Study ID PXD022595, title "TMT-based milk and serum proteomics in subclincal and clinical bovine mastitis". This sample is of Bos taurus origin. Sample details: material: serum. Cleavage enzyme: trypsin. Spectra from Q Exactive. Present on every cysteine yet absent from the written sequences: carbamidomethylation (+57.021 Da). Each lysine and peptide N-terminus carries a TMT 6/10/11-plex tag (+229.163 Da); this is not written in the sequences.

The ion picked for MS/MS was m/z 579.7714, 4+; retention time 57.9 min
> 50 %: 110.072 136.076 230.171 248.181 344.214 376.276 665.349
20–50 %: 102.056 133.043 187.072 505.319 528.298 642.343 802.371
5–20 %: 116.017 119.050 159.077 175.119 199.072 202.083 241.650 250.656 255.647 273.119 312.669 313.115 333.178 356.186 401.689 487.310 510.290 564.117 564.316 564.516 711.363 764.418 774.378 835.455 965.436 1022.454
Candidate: NPSNCYGEESNAVCEK
Conf.: almost certain, 99%
Modifications: only the fixed ones
Elemental formula: C89[13C]8H152N24[15N]2O35S2
Matched intensity: 71%
Backbone bonds with an ion: 11 of 15
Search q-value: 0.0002
From protein: Alpha-2-macroglobulin (A2M, Q7SIH1)
Position in protein: 274-289
Organism: Bos taurus
What each peak is: 376.276 y(1)+; 505.319 y(2)+; 665.349 y(3)+; 333.178 y(3)++; 764.418 y(4)+; 835.455 y(5)+; 344.214 b(1)+; 528.298 b(3)+; 642.343 b(4)+; 802.371 b(5)+; 965.436 b(6)+; 1022.454 b(7)+; 487.310 y(2)-H2O+; 510.290 b(3)-H2O+; 774.378 a(5)+; 159.077 int(GE-CO); 187.072 int(GE); 202.083 int(SN); 273.119 int(SNA); 102.056 immonium E; 133.043 immonium C(cam); 136.076 immonium Y; 230.171 intact tag